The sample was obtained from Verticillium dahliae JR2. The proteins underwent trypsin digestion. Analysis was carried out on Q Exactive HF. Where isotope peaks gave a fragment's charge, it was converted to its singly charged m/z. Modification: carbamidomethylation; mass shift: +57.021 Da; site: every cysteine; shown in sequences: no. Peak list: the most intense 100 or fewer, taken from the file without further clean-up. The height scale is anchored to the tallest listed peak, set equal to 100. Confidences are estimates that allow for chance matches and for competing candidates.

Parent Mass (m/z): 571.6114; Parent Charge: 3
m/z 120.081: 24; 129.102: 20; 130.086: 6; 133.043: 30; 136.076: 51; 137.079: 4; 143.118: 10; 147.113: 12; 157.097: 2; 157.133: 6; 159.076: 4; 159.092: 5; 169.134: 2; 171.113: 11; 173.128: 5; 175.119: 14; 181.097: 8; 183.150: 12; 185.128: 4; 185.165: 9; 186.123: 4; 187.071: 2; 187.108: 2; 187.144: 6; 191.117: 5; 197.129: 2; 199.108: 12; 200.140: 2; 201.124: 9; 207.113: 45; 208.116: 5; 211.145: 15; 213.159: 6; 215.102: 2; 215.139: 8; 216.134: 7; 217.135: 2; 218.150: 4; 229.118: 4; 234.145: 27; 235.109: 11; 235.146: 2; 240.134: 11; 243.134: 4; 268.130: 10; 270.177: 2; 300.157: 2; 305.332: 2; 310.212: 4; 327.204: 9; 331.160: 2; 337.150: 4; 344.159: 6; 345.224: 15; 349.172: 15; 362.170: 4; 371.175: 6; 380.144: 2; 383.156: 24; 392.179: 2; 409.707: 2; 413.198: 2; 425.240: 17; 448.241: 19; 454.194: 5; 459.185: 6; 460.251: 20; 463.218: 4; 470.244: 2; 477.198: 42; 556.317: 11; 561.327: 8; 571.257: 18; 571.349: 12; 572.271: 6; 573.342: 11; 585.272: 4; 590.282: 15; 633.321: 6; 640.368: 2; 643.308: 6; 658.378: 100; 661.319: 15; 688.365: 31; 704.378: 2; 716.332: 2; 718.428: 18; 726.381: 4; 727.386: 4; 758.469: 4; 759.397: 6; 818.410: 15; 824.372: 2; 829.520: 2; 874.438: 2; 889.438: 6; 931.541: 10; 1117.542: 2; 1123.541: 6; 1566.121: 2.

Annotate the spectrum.
- 147.113: y1
- 234.145: y2
- 349.172: y3
- 448.241: y4
- 561.327: y5
- 658.378: y6
- 818.410: y7
- 409.707: y7^2+
- 889.438: y8
- 1117.542: y10
- 235.109: b2
- 824.372: b7
- 129.102: y1-H2O
- 130.086: y1-NH3
- 216.134: y2-H2O
- 331.160: y3-H2O
- 640.368: y6-H2O
- 207.113: a2
- 300.157: internal-DLA
- 310.212: internal-PLV
- 344.159: internal-YPT-H2O
- 362.170: internal-YPT
- 371.175: internal-CPL
- 380.144: internal-TYD
- 392.179: internal-YDL
- 425.240: internal-PLVD
- 463.218: internal-YDLA
- 470.244: internal-CPLV
- 477.198: internal-PTYD
- 590.282: internal-PTYDL
- 661.319: internal-PTYDLA
- 133.043: imm C(cam)
- 136.076: imm Y
- 137.079: imm Y isotope
- 208.116: a2 isotope
- 235.146: y2 isotope

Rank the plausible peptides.
AYPTYDLACPLVDSK 99%

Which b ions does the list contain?
b2 and b7.

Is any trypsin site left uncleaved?
There are none.

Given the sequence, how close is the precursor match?
Against the calculated m/z of 571.6115, the error is -0.2 ppm.